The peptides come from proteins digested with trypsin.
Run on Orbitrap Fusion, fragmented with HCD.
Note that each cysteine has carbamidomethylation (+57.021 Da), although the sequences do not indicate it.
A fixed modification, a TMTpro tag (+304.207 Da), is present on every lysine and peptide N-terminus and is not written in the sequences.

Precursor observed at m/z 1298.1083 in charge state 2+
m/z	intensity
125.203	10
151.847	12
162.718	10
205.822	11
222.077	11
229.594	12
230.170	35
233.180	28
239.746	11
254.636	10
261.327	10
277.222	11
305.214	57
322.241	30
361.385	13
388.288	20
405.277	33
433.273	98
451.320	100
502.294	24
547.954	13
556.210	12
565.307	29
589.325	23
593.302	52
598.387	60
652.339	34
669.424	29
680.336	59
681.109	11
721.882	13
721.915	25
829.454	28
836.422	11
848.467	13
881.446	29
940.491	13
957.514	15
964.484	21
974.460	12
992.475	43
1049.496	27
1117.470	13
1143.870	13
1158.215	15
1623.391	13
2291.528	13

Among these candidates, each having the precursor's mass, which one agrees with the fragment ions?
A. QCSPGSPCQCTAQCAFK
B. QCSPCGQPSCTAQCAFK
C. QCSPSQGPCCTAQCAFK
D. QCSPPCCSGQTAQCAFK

(C)
The b and y ion matches total 8 for A, 8 for B, 10 for C and 8 for D.

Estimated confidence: 99%
Annotated peaks:
  451.320 y1
  598.387 y2
  669.424 y3
  829.454 y4
  957.514 y5
  433.273 b1
  593.302 b2
  680.336 b3
  992.475 b6
  1049.496 b7
  940.491 y5-NH3
  974.460 b6-H2O
  405.277 a1
  565.307 a2
  652.339 a3
  964.484 a6
  305.214 intact tag